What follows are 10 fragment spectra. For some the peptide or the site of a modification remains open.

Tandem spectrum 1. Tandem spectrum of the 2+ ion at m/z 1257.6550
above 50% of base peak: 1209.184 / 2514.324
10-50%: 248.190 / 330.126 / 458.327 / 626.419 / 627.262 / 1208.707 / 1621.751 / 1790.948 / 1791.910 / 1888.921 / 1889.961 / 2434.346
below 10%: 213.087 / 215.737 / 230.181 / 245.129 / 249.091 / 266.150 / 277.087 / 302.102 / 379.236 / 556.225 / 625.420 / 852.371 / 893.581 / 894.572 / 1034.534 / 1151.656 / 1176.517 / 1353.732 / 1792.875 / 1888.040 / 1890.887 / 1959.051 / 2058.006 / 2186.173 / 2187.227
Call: R[Label:13C(6)]S[Phospho]PEAPQPVIAMEEPAVPAPLPK[Label:2H(4)]
Estimated probability: 90%
Ions assigned: y2 +PK[Label:2H(4)] (248.19); y4 +PL (458.33); y6 +PA (626.42); y9 +PAV (893.58); y11 +EE (1151.66); y13 +AM (1353.73); y18 (1888.04); b2 +R[Label:13C(6)]S[Phospho] (330.13); b4 +PE (556.23); b5 +A (627.26); b7 +PQ (852.37); b14 (1621.75); b17 +PAV (1888.92); y2-18 (230.18); b17-98 (1790.95); precursor (2514.32); int. PAP (266.15); int. PAPL (379.24)

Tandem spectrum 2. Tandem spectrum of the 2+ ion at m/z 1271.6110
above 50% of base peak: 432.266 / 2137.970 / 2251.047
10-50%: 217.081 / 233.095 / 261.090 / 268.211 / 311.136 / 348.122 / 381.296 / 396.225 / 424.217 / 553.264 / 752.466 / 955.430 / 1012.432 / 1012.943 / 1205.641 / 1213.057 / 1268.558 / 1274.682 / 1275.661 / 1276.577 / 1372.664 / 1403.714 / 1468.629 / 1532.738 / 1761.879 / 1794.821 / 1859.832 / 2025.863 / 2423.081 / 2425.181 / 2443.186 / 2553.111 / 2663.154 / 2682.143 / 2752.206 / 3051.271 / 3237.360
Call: QQAIELTQEEPYSDIIAT[Phospho]PGPR[Label:13C(6)]
Estimated probability: 60%
Ions assigned: y4 (432.27); y12 (1372.66); y16 (1859.83); y12-98 (1274.68); y13-98 (1403.71); y16-98 (1761.88); b3-17 (311.14); b4-17 (424.22); b5-17 (553.26)

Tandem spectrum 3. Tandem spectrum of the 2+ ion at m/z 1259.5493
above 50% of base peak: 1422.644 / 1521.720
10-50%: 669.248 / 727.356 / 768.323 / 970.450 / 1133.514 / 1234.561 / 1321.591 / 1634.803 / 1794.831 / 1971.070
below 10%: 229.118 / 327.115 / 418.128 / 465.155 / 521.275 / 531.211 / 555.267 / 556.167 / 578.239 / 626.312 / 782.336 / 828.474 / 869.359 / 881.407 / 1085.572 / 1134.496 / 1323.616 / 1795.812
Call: LVSS[Phospho]PC[Carbamidomethyl]C[Carbamidomethyl]IVTSTYGWTANMER[Label:13C(6)]
Estimated probability: 75%
Also possible: LVS[Phospho]SPC[Carbamidomethyl]C[Carbamidomethyl]IVTSTYGWTANMER[Label:13C(6)] [20%]
These differ only in where the modification sits.
Ions assigned (first sequence): y4 (555.27); y5 +A (626.31); y6 +T (727.36); y8 +GW (970.45); y9 +Y (1133.51); y10 +T (1234.56); y11 +S (1321.59); y12 +T (1422.64); y13 +V (1521.72); y14 +I (1634.80); y15 +C[Carbamidomethyl] (1794.83); int. PC[Carbamidomethyl]C[Carbamidomethyl]I (531.21)

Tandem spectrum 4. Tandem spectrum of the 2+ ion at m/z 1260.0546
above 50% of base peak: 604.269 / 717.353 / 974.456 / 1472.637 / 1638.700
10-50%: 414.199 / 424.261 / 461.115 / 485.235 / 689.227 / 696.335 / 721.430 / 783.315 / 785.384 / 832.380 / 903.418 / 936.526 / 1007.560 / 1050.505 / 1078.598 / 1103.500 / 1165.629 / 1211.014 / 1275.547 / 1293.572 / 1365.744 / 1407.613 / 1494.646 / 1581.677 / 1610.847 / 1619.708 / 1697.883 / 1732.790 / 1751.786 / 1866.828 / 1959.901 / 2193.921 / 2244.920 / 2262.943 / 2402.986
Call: AESS[Phospho]S[Phospho]SISSSASLSAANTPTVGVSR[Label:13C(6)]
Estimated probability: 15%
Also possible: AES[Phospho]SS[Phospho]SISSSASLSAANTPTVGVSR[Label:13C(6)] [15%]; AESSS[Phospho]S[Phospho]ISSSASLSAANTPTVGVSR[Label:13C(6)] [15%]; AES[Phospho]SSS[Phospho]ISSSASLSAANTPTVGVSR[Label:13C(6)] [15%]
These differ only in where the modification sits.
Ions assigned (first sequence): y4 (424.26); y7 +PTV (721.43); y9 +NT (936.53); y10 +A (1007.56); y11 +A (1078.60); y12 +S (1165.63); y14 +SL (1365.74); y17 +SSA (1610.85); y18 +S (1697.88)

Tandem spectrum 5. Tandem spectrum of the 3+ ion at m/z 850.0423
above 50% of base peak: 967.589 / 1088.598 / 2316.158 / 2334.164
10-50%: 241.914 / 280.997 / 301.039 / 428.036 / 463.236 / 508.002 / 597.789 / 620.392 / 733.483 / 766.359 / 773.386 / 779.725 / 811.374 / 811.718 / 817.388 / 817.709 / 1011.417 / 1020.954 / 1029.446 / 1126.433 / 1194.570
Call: R[Label:13C(6)]DANS[Phospho]SFFDNSSS[Phospho]PHLLDQLK[Label:2H(4)]
Estimated probability: 35%
Also possible: R[Label:13C(6)]DANSS[Phospho]FFDNSSS[Phospho]PHLLDQLK[Label:2H(4)] [30%]; R[Label:13C(6)]DANS[Phospho]SFFDNSS[Phospho]SPHLLDQLK[Label:2H(4)] [5%]; R[Label:13C(6)]DANSS[Phospho]FFDNSS[Phospho]SPHLLDQLK[Label:2H(4)] [5%]
These differ only in where the modification sits.
Ions assigned (first sequence): y5 (620.39); y6 +L (733.48); y8 +PH (967.59); b4 (463.24); b8 (1011.42); b9 +D (1126.43); b7-98 (766.36); precursor-98^3 (817.39)

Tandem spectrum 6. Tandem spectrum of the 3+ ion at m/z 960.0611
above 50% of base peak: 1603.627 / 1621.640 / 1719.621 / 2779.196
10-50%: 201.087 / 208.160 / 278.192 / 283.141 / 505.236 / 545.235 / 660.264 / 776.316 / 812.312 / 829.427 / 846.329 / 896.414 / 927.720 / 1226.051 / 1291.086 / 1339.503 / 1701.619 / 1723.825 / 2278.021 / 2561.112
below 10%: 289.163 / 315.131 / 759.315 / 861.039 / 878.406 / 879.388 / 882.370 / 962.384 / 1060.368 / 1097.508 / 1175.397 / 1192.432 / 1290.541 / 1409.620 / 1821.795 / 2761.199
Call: AEEGDADEK[Label:2H(4)]LFEES[Phospho]DDK[Label:2H(4)]EDEDADGK[Label:2H(4)]
Estimated probability: 60%
Ions assigned: y2 +GK[Label:2H(4)] (208.16); y8 (882.37); b2 +AE (201.09); y22-98^2 (1226.05); y23-98^2 (1290.54)

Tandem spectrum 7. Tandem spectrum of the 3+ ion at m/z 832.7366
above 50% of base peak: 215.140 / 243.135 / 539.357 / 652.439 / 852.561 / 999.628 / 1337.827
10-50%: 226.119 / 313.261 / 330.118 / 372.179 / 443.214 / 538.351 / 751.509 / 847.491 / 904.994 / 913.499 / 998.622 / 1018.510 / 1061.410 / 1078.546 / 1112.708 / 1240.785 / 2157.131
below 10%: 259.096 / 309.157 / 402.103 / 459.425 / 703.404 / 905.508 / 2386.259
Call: IEEAM[Oxidation]DGSET[Phospho]PQLFTVLPEK[Label:2H(4)]R[Label:13C(6)]
Estimated probability: 50%
Also possible: IEEAM[Oxidation]DGS[Phospho]ETPQLFTVLPEK[Label:2H(4)]R[Label:13C(6)] [45%]
These differ only in where the modification sits.
Ions assigned (first sequence): y2 +K[Label:2H(4)]R[Label:13C(6)] (313.26); y4 +PE (539.36); y5 +L (652.44); y6 +V (751.51); y7 +T (852.56); y8 +F (999.63); y9 +L (1112.71); y10 +Q (1240.79); y11 +P (1337.83); b2 +IE (243.14); b3 +E (372.18); b4 +A (443.21); y15-98^2 (847.49); y16-98^2 (904.99); y17-18^2 (1018.51); y19-98^2 (1078.55); b10-98 (1061.41); a2 (215.14); int. PQ (226.12); int. EE (259.10)

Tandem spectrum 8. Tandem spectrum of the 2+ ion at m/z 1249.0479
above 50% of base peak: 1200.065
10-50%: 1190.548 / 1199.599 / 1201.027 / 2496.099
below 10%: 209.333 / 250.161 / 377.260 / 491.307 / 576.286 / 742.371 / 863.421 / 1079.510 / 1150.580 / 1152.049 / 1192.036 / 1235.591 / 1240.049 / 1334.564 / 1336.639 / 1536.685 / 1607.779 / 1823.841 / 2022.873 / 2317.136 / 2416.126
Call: SR[Label:13C(6)]EQS[Phospho]SEAAETGVSENEENPVR[Label:13C(6)]
Estimated probability: 70%
Also possible: S[Phospho]R[Label:13C(6)]EQSSEAAETGVSENEENPVR[Label:13C(6)] [15%]
These differ only in where the modification sits.
Ions assigned (first sequence): y3 +PVR[Label:13C(6)] (377.26); y4 +N (491.31); y7 +NEE (863.42); y9 +SE (1079.51); y11 +GV (1235.59); y12 +T (1336.64); y15 +AAE (1607.78); y17 +SE (1823.84); b2 +SR[Label:13C(6)] (250.16); b5-98 (576.29); b15-98 (1536.69); b19-98 (2022.87); precursor-98^2 (1200.07); precursor-18^2 (1240.05)

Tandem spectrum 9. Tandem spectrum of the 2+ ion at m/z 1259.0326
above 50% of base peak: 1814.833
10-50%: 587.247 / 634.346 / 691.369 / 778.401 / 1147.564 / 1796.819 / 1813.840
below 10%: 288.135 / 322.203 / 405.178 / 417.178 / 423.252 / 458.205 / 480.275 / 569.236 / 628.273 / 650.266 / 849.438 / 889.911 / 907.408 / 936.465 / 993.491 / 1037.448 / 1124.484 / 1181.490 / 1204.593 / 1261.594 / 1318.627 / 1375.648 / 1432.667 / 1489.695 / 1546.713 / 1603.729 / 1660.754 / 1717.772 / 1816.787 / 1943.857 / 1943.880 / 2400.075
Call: T[Phospho]SSFAEPGGGGGGGGGGPGGSASGPGGTGGGK[Label:2H(4)]
Estimated probability: 45%
Also possible: TSS[Phospho]FAEPGGGGGGGGGGPGGSASGPGGTGGGK[Label:2H(4)] [25%]; TS[Phospho]SFAEPGGGGGGGGGGPGGSASGPGGTGGGK[Label:2H(4)] [25%]
These differ only in where the modification sits.
Ions assigned (first sequence): y4 (322.20); y5 +T (423.25); y6 +G (480.28); y8 +PG (634.35); y9 +G (691.37); y10 +S (778.40); y11 +A (849.44); y12 +S (936.47); y13 +G (993.49); y15 +PG (1147.56); y16 +G (1204.59); y17 +G (1261.59); y18 +G (1318.63); y19 +G (1375.65); y20 +G (1432.67); y21 +G (1489.70); y22 +G (1546.71); y23 +G (1603.73); y24 +G (1660.75); y25 +G (1717.77); y26 +P (1814.83); y27 +E (1943.88); y26-18 (1796.82); b4-98 (405.18)

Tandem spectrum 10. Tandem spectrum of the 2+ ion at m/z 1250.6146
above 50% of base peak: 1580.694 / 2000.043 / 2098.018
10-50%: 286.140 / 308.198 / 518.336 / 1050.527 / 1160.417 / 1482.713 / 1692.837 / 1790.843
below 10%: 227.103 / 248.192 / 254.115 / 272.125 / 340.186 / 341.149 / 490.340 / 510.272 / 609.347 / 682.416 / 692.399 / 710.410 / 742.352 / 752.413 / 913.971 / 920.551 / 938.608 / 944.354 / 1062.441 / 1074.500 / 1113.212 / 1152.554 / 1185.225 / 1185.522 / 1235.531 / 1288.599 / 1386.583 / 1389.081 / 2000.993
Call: TSTLPPLPLPPLLPGDDDMDS[Phospho]PK[Label:2H(4)]
Estimated probability: 90%
Ions assigned: y2 +PK[Label:2H(4)] (248.19); y10 (1160.42); y12 +LL (1386.58); y14 +PP (1580.69); y16 +PL (1790.84); y18 +PL (2000.99); y19 +P (2098.02); b7 (710.41); b9 +PL (920.55); y10-98 (1062.44); y12-98 (1288.60); y14-98 (1482.71); y16-98 (1692.84); y19-98 (2000.04); b3-18 (272.13); b7-18 (692.40); a7 (682.42); int. LPP (308.20); int. PPLPL (518.34)

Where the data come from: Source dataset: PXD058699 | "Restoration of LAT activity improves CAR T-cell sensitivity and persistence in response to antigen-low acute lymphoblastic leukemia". Sampled organism(s): Homo sapiens. Proteolytic enzyme: trypsin. Which instrument? Q Exactive HF-X. The peak lists were processed by MaxQuant, which moves fragments of known charge to their 1+ m/z.